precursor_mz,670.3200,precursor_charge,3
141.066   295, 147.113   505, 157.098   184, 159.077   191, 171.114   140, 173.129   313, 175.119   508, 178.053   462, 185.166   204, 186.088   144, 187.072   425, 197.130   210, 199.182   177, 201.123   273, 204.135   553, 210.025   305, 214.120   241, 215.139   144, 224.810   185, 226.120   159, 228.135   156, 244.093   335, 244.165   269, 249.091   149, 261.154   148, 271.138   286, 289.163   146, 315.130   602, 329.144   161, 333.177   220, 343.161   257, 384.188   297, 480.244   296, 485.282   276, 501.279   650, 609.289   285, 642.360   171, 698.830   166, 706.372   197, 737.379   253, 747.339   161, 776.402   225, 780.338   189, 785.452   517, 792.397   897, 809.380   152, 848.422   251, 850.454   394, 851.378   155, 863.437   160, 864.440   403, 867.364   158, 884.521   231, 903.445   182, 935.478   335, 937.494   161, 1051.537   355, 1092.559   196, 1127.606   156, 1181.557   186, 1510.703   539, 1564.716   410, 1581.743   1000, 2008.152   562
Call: ADQLANDTENSIKEFEGK
Estimated probability: 50%
Other contenders: ADQLANDTENSLKEFEGK - 50%
Measured neutral mass: 2007.938 Da
What each peak is under the best match: 147.113 y1, 159.077 a2, 187.072 b2, 204.135 y2, 315.130 b3, 333.177 y3, 480.244 y4, 609.289 y5, 698.830 y12++, 737.379 y6, 747.339 y13-NH3++, 850.454 y7, 903.445 y16-NH3++, 937.494 y8, 1051.537 y9, 1510.703 y13, 1564.716 y14-NH3, 1581.743 y14

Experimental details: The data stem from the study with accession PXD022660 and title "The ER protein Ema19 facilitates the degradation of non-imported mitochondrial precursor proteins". Species in the dataset: Chlamydomonas reinhardtii and Saccharomyces cerevisiae. Sample details: material: cell lysate; medium: full medium with 2% glucose; extract: GFP-Trap co-immunoprecipitation, on-bead tryptic digest. Peptides were generated by digestion with trypsin. MS instrument: Q Exactive HF. The peak lists were processed by MaxQuant, which moves fragments of known charge to their 1+ m/z.